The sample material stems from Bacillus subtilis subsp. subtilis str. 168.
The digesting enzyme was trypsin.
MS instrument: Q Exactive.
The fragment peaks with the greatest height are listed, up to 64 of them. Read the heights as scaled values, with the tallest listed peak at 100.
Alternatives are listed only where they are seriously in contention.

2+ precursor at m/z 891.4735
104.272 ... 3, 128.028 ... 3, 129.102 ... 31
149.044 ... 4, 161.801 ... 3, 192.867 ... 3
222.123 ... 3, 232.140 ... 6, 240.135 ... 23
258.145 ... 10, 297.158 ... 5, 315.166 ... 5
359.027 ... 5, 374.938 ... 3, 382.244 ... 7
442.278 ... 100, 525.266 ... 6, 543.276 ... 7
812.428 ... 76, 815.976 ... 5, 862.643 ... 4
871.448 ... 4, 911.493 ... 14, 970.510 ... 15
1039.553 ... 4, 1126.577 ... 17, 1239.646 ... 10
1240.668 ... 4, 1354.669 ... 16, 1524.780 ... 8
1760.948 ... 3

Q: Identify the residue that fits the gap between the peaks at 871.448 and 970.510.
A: That is a gap of 99.062, so it matches valine (V) (residue mass 99.068).

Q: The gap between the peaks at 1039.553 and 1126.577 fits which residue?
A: The spacing comes out at 87.024. That corresponds to serine (S), residue mass 87.032.

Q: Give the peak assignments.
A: {"y2 +GR": 232.14, "y4 +PL": 442.28, "y8": 812.43, "y9 +V": 911.49, "y10 +Q": 1039.55, "y11 +S": 1126.58, "y15": 1524.78, "b2 +EK": 258.15, "b3 +G": 315.17, "b5 +ID": 543.28, "b8 +LSQ": 871.45, "b9 +V": 970.51, "b2-H2O": 240.14, "b3-H2O": 297.16, "b5-H2O": 525.27}

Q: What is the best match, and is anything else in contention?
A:
* EKGIDLSQVPTGDPLGR (confidence 0.99)

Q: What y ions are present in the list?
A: y2, y4, y8, y9, y10, y11 and y15.

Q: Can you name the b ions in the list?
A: b2, b3, b5, b8 and b9.

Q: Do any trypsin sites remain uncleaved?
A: Missed cleavages: 1; C-terminal to K2.

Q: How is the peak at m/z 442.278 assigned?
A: Assignment for m/z 442.278: y4, i.e. the last 4 residues (PLGR), charge 1+.